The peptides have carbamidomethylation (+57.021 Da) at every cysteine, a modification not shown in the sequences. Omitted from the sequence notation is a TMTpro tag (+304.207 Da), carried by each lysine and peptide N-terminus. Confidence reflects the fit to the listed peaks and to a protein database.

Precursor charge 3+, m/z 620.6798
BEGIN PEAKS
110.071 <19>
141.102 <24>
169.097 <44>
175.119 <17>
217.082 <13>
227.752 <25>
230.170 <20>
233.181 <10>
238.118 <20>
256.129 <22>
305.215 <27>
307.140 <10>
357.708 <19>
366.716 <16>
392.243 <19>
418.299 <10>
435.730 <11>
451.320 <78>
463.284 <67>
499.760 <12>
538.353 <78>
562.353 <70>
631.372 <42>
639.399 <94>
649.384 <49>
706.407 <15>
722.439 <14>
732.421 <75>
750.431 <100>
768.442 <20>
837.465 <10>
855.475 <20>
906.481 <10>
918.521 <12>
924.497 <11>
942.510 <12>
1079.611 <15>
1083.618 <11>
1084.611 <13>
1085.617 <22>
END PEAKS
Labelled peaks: [(451.320, "y1 +K"), (538.353, "y2 +S"), (639.399, "y3 +T"), (768.442, "y4 +E"), (855.475, "y5 +S"), (942.510, "y6 +S"), (392.243, "b1 +S"), (463.284, "b2 +A"), (562.353, "b3 +V"), (649.384, "b4 +S"), (750.431, "b5 +T"), (918.521, "b7 +PA"), (837.465, "y5-H2O"), (924.497, "y6-H2O"), (631.372, "b4-H2O"), (732.421, "b5-H2O"), (722.439, "a5"), (141.102, "int PA-CO"), (169.097, "int PA"), (217.082, "int SE"), (238.118, "int PAS-H2O"), (256.129, "int PAS"), (305.215, "whole tag")]
Top hit: SAVSTPASSETSK
Confidence: 99%
Runners-up: none
Chemical formula: C66[13C]14H136N16[15N]4O29 | Precursor error: +2.3 ppm | Intensity explained: 79% | Cleavages seen: 11 of 12 | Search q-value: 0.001 | From protein: E3 SUMO-protein ligase RanBP2 (RANBP2, P49792) | Species: Homo sapiens | Residues whose order the peaks leave open: P6-A7

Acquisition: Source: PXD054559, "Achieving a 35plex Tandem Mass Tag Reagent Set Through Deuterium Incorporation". This one is from Homo sapiens. Digestion: trypsin. Fragmentation technique: HCD.